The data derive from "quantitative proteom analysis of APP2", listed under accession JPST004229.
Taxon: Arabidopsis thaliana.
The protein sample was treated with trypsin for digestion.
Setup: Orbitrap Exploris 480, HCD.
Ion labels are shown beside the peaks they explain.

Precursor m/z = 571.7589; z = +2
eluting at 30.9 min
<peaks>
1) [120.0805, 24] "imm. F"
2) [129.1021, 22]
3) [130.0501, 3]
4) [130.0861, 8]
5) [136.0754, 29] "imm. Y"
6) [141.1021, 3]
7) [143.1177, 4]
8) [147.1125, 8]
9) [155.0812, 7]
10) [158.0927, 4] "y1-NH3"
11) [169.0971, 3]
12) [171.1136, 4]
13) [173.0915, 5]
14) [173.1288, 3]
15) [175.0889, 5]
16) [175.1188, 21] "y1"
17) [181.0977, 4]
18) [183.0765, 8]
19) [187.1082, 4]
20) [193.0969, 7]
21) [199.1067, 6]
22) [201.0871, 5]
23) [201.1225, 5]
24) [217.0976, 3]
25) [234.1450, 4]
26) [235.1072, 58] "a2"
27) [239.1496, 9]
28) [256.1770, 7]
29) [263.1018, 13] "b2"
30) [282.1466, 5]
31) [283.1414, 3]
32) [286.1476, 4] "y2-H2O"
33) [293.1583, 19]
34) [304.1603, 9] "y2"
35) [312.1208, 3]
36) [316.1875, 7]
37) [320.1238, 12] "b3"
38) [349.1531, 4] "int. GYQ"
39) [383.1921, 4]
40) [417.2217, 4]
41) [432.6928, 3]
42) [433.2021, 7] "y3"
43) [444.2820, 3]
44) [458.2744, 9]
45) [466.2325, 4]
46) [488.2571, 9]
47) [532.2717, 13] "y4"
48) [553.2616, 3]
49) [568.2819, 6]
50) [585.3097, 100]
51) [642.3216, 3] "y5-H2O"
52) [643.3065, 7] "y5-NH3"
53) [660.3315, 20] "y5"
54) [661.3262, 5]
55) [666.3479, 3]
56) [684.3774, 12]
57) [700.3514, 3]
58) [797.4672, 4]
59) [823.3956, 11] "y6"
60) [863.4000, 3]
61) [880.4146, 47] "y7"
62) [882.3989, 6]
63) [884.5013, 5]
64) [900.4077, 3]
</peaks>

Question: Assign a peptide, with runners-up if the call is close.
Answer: DFGYQVEER [firm, 99%]

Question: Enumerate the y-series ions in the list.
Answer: y1, y2, y3, y4, y5, y6 and y7.

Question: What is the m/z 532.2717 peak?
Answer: The peak at m/z 532.2717 is assigned to y4, which represents the last 4 residues (VEER), charge 1+.

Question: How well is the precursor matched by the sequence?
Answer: The calculated m/z equals 571.7593; accordingly, the error equals -0.7 ppm.